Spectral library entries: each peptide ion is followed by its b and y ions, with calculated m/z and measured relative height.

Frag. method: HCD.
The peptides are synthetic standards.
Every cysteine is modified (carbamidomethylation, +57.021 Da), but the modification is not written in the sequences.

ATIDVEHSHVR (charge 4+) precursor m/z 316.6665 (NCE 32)
173.092 7 b2
175.119 45 y1
206.127 3 y3++
249.643 2 y4++
274.187 18 y2
318.172 28 y5++
382.694 8 y6++
411.246 30 y3
432.228 5 y7++
489.741 9 y8++
498.278 100 y4
500.271 2 b5
635.337 50 y5
764.380 38 y6
766.373 3 b7
863.448 3 y7

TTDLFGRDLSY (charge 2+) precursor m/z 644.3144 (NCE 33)
182.081 33 y1
203.103 28 b2
269.113 25 y2
318.130 53 b3
431.214 8 b4
453.719 2 b8++
578.282 1 b5
653.325 4 y5
710.347 69 y6
791.405 4 b7
857.415 100 y7
906.432 29 b8
970.499 42 y8
1019.516 14 b9
1085.526 83 y9
1106.548 14 b10
1186.574 5 y10

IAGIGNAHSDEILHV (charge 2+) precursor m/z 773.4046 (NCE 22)
185.128 2 b2
242.150 9 b3
255.145 55 y2
355.234 7 b4
368.229 13 y3
412.255 2 b5
481.313 6 y4
526.298 2 b6
533.252 1 b11++
567.781 2 y10++
589.794 3 b12++
596.291 14 y11++
597.336 5 b7
610.356 7 y5
646.336 2 b13++
652.833 10 y12++
681.344 51 y13++
714.865 100 b14++
716.863 23 y14++
725.383 3 y6
734.394 11 b8
812.415 11 y7
821.426 3 b9
936.453 6 b10
949.474 14 y8
1020.511 7 y9
1065.496 6 b11
1134.554 5 y10
1178.580 12 b12
1191.575 18 y11
1291.664 33 b13
1361.681 2 y13